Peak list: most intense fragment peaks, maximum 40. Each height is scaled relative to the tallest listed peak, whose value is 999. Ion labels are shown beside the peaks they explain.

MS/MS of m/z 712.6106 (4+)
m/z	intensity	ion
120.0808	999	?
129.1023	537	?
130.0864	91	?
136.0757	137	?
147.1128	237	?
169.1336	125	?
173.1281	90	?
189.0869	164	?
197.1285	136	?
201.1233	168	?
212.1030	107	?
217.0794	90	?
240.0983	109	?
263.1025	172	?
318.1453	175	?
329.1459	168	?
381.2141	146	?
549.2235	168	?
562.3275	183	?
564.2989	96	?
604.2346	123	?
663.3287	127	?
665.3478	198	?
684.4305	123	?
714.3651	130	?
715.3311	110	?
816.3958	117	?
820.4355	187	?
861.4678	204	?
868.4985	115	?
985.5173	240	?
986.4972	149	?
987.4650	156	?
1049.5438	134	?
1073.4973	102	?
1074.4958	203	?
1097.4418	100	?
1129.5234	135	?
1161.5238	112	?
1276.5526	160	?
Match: unassigned
Neutral mass: 2846.413 Da

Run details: Sample conditions: organism: Undaria pinnatifida; medium: Provasoli enriched seawater; extract: acid-extracted histones, in-gel trypsin digest; method: Orbitrap Astral, data-dependent acquisition. The protease here was trypsin. Precursors were fragmented using HCD.